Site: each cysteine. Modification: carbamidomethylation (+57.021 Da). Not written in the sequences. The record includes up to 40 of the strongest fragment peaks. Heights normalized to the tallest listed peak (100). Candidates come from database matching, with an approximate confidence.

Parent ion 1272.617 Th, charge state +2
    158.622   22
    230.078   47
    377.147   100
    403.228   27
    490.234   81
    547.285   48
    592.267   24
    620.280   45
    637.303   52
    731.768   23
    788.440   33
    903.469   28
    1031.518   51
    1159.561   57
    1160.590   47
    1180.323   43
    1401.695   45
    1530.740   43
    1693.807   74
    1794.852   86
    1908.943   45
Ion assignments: 403.228 (y3); 547.285 (y5); 788.440 (y7); 903.469 (y8); 1031.518 (y9); 1159.561 (y10); 1401.695 (y12); 1530.740 (y13); 1693.807 (y14); 1794.852 (y15); 230.078 (b2); 377.147 (b3); 490.234 (b4); 637.303 (b5); 620.280 (b5-NH3)
Match: DNFLFITYEELQQDLQGSVER
Confidence: 0.99
Other candidates: none in contention
PTMs: none
Calculated mass: 2543.2180 Da
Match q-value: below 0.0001
Source protein: Sulfotransferase 2B1 (SULT2B1, O00204)
Location: 203-223
Organism: Homo sapiens
Residues whose order the peaks leave open: D1-N2, E10-L11, L15-Q16, G17-S18, V19-R21

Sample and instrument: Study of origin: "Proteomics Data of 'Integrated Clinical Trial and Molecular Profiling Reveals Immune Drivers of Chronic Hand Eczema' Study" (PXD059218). Biological source: Homo sapiens. 4-mm lesional hand skin biopsies (or serum); trypsin digestion; label-free shotgun LC-MS/MS on an Orbitrap Exploris 480. Sample conditions: material: skin. Proteins were digested with trypsin. Fragmentation by HCD; spectra measured on Orbitrap Exploris 480.